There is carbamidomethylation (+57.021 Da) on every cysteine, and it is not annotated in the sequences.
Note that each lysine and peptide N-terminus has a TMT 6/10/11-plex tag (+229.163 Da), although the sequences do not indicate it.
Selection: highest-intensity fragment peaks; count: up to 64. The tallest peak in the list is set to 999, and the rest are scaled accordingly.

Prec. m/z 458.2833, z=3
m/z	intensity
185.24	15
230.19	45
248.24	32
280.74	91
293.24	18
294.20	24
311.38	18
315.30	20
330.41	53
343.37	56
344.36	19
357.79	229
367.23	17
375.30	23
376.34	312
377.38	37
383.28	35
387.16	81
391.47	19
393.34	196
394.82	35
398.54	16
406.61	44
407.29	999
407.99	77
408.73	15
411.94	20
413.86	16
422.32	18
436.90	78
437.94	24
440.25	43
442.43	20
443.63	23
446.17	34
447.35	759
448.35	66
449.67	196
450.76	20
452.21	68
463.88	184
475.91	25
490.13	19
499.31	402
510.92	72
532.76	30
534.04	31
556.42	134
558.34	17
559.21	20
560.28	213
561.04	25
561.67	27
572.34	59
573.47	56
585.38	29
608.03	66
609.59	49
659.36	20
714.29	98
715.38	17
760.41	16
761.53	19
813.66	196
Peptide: HFAEVIAK 0.99
Elemental formula: C59[13C]8H107N13[15N]2O15
Precursor mass error: +0.0 ppm
Share of listed intensity explained: 65%
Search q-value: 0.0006
Source protein: Flavodoxin-ferredoxin fusion protein (PAPYR_13542, A0ABQ8UFS8)
Organism: Paratrimastix pyriformis
Residues the ladder does not order: H1-A3
Assignments: 280.74 (y3^2+) | 330.41 (y4^2+) | 357.79 (b4^2+) | 376.34 (y1) | 377.38 (y1 isotope) | 394.82 (y5^2+) | 407.29 (b5^2+) | 447.35 (y2) | 448.35 (y2 isotope) | 463.88 (b6^2+) | 499.31 (b7^2+) | 560.28 (y3) | 585.38 (b3) | 714.29 (b4) | 715.38 (b4 isotope) | 813.66 (b5)

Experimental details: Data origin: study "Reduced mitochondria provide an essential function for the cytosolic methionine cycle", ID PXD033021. The sample is from Paratrimastix pyriformis. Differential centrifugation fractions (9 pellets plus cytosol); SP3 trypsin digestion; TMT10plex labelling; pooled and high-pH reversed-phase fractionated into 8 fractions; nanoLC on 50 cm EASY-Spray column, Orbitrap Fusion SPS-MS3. The sample: material: cells; tmt channels: differential centrifugation subcellular fractions (LOPIT). Digestion enzyme: trypsin. Instrument: Orbitrap Fusion (fragmentation by CID). Fragment tolerance: 0.5 m/z.